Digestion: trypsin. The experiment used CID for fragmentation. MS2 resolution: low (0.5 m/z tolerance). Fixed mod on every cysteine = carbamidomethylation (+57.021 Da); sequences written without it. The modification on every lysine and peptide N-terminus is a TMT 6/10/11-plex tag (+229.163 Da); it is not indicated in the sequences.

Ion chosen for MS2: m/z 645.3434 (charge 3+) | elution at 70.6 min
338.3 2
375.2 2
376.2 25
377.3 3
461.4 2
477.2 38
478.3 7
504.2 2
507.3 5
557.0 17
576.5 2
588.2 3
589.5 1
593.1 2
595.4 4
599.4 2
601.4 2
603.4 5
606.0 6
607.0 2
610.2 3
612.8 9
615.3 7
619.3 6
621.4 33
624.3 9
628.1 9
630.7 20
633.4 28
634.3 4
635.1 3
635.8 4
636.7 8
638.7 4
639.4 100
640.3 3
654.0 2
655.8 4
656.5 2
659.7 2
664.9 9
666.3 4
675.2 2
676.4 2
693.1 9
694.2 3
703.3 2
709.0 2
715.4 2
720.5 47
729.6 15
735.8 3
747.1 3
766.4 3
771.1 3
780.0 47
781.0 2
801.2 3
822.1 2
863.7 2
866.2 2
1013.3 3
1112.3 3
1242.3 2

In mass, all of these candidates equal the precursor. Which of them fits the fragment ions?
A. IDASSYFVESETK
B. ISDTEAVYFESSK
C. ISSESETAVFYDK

A; IDASSYFVESETK.

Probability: 99%
Fragment matches:
639.4,precursor-H2O+++
780.0,b12++
720.5,b11-H2O++
477.2,y2
621.4,b9++
376.2,y1
557.0,b8++
729.6,b11++ or y11-H2O++
664.9,b10++
693.1,y4
612.8,b9-H2O++ or b9-NH3++
478.3,y2 isotope
507.3,b7++
377.3,y1 isotope
1112.3,b8
1013.3,b7
694.2,y4 isotope
659.7,y9++
822.1,y5
866.2,b6